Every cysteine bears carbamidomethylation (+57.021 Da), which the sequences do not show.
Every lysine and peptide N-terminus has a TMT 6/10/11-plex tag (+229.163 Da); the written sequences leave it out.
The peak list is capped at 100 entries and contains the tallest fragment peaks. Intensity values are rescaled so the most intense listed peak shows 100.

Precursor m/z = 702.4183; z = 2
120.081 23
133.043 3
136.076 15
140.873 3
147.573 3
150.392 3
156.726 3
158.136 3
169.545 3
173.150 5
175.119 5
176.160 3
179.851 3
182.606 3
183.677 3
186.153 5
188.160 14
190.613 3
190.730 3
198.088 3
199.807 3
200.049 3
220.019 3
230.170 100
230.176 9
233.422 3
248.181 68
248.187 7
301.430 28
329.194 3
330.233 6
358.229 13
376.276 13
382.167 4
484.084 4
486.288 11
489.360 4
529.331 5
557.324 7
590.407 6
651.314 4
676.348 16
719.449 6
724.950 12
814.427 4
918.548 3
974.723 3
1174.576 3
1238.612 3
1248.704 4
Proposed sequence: QQAQETLK
Confidence: confident, 99%
Modifications: only the fixed ones
Formula: C55[13C]8H108N14[15N]2O19
Calculated mass: 1402.8186 Da
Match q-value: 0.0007
Marked peaks: 230.170 whole tag; 330.233 a(1); 358.229 b(1); 376.276 y(1); 486.288 b(2); 489.360 y(2); 529.331 a(3); 557.324 b(3); 590.407 y(3); 719.449 y(4); 814.427 b(5); 918.548 y(6)

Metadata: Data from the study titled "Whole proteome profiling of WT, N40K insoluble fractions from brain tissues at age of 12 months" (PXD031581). The material is from Mus musculus. Experimental condition: run type: fraction series; material: hippocampus; time: 12 months of age; extract: RIPA-insoluble fraction (8 M urea, 2% SDS); tmt mix: wild type and N40K transgenic; fraction: 36. Peptides were generated by digestion with trypsin. Acquired on Q Exactive HF with HCD.